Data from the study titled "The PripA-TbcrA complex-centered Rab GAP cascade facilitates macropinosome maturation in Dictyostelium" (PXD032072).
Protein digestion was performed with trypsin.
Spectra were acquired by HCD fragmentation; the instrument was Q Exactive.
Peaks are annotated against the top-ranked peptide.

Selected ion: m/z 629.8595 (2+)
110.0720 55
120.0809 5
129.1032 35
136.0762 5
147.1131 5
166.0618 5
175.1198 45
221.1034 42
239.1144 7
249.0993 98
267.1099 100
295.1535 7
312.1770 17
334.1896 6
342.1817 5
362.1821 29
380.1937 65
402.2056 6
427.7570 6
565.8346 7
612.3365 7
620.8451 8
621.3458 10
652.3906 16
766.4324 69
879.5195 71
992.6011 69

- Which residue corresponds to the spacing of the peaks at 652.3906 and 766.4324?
  The two peaks differ by 114.0418; this matches asparagine (N), residue mass 114.0429.

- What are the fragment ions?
  * 267.11 = b2
* 249.10 = b2-H2O
* 879.52 = y7
* 992.60 = y8
* 766.43 = y6
* 380.19 = b3
* 110.07 = H immonium
* 175.12 = y1
* 362.18 = b3-H2O
* 312.18 = y2
* 652.39 = y5
* 621.35 = prec-NH3++
* 620.85 = prec-H2O++
* 239.11 = a2
* 295.15 = y2-NH3

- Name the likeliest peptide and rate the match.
  EHLINNLIHR
How sure: very high